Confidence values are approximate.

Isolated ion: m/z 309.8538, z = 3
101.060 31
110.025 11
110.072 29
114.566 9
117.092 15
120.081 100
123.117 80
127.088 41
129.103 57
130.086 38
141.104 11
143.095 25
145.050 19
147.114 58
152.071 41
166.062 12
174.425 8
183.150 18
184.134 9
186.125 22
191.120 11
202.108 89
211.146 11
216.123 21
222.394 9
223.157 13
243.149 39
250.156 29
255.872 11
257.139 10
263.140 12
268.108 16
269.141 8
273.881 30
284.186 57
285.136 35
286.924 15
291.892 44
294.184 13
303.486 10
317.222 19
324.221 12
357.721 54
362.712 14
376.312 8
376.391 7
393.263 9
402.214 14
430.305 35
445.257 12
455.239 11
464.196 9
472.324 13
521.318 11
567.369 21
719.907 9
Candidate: NVFHIGLK
Probability: 99%
PTMs: none
Elemental formula: C44H70N12O10
Theoretical neutral mass: 926.5338 Da
Cleavages seen: 5 of 7
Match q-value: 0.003
Protein match: ATP-dependent permease MDL1, mitochondrial (MDL1, P33310)
Position in protein: 324-331
Measured neutral mass: 926.540 Da
Order not shown by the fragments: N1-V2, G6-L7
Labelled peaks:
110.072,imm H
120.081,imm F
129.103,y1-18
130.086,y1-17
147.114,y1
186.125,a2
284.186,y5^2+
317.222,y3
357.721,y6^2+
430.305,y4
567.369,y5

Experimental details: organism=Saccharomyces cerevisiae. Experimental condition: material: mitochondria; genotype: fmp40 deletion; method: Orbitrap Exploris 480, DDA positive mode. The peptides result from digestion with trypsin. Tandem mass spectra were obtained by HCD.